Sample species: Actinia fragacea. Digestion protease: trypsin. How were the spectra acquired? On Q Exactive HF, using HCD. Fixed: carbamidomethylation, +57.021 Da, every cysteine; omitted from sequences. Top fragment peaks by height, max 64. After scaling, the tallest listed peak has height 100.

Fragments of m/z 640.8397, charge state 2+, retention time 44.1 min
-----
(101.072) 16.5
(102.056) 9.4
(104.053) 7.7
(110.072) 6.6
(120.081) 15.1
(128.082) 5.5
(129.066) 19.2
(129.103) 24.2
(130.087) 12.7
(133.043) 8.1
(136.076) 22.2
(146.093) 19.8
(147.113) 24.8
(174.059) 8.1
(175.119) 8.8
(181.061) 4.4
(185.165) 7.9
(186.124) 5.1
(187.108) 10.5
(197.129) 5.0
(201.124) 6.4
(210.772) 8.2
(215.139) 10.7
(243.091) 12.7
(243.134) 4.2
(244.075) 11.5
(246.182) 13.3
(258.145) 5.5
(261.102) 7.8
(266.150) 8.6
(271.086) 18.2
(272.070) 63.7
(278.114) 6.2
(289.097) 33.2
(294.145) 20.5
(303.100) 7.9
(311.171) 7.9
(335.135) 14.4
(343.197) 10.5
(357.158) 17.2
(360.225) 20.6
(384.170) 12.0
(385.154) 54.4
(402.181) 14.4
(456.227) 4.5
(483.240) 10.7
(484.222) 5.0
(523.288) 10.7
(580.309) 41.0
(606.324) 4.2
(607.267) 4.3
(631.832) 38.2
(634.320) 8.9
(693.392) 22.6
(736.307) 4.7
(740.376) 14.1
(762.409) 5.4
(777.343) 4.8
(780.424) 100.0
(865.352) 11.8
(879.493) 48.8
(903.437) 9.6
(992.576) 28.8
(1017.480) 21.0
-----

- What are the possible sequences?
  QCLVSLGYNVK
Probability correct: 0.99
Alternatives: -

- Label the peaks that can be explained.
  - a1, 101.07
- y1-18, 129.10
- y1-17, 130.09
- imm C(cam), 133.04
- imm Y, 136.08
- y1, 147.11
- internal VS, 187.11
- internal SL, 201.12
- y2, 246.18
- internal SLG, 258.15
- a2, 261.10
- b2-18, 271.09
- b2-17, 272.07
- internal YN, 278.11
- b2, 289.10
- internal GYN, 335.14
- y3-17, 343.20
- y3, 360.23
- b3-18, 384.17
- b3-17, 385.15
- b3, 402.18
- b4-18, 483.24
- b4-17, 484.22
- y4, 523.29
- y5, 580.31
- precursor-18(2+), 631.83
- y6, 693.39
- b7-18, 740.38
- y7-18, 762.41
- y7, 780.42
- y8, 879.49
- b8-18, 903.44
- y9, 992.58
- b9-18, 1017.48

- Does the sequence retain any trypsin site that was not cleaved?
  Zero.

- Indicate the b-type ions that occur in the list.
  b2 and b3.

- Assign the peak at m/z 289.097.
  The ion observed at m/z 289.097 is b2. It represents the first 2 residues (QC), charge 1+.